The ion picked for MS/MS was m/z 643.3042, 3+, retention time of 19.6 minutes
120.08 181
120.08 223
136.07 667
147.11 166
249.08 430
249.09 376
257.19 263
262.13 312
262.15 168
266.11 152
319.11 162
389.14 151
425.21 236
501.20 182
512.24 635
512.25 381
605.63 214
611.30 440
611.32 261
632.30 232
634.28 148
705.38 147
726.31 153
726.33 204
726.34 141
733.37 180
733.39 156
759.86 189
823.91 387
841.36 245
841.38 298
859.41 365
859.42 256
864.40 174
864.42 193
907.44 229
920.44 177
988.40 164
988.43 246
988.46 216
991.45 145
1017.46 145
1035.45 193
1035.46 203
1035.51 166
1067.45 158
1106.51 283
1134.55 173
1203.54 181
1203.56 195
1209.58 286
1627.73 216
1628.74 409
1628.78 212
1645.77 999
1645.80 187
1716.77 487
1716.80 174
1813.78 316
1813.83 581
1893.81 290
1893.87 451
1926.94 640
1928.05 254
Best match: NPAQIREMFDDVSYDK
Estimated probability: 0.99
Elemental formula: C83H126N22O29S; Error: +6.5 ppm; Intensity explained: 35%; Backbone bonds with an ion: 11 of 15; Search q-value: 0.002; Source protein: Endoplasmic reticulum aminopeptidase 1 (ERAP1, Q9NZ08); Protein positions: 425-440; Measured neutral mass: 1926.891 Da; Residues the ladder does not order: Q4-M8
What each peak is:
120.08 181 none
120.08 223 immonium F
136.07 667 immonium Y
147.11 166 y1
249.08 430 none
249.09 376 none
257.19 263 none
262.13 312 y2
262.15 168 none
266.11 152 b3-NH3
319.11 162 none
389.14 151 none
425.21 236 y3
501.20 182 none
512.24 635 y4
512.25 381 none
605.63 214 none
611.30 440 y5
611.32 261 none
632.30 232 none
634.28 148 none
705.38 147 none
726.31 153 none
726.33 204 y6
726.34 141 none
733.37 180 none
733.39 156 none
759.86 189 none
823.91 387 none
841.36 245 y7
841.38 298 none
859.41 365 none
859.42 256 none
864.40 174 none
864.42 193 none
907.44 229 y15++
920.44 177 none
988.40 164 none
988.43 246 y8
988.46 216 none
991.45 145 none
1017.46 145 none
1035.45 193 none
1035.46 203 none
1035.51 166 none
1067.45 158 none
1106.51 283 none
1134.55 173 none
1203.54 181 none
1203.56 195 none
1209.58 286 none
1627.73 216 y13-H2O
1628.74 409 y13-NH3
1628.78 212 none
1645.77 999 y13
1645.80 187 none
1716.77 487 none
1716.80 174 y14
1813.78 316 none
1813.83 581 y15
1893.81 290 none
1893.87 451 none
1926.94 640 none
1928.05 254 none

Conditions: The sample derives from Homo sapiens. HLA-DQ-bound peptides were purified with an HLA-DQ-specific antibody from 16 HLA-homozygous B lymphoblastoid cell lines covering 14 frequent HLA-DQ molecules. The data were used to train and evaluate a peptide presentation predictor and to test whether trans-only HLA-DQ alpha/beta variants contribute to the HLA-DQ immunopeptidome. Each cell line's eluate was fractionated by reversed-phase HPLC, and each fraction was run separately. Recorded for this sample: run type: fraction series; strain: IHW09004; material: HLA-homozygous B lymphoblastoid cells; medium: RPMI with 15% fetal bovine serum and sodium pyruvate; extract: HLA-DQ-bound peptides (SPVL3 antibody affinity eluate); fraction: RP-HPLC fraction 23. Sample preparation did not include digestion with a protease. Instrument = TripleTOF 5600.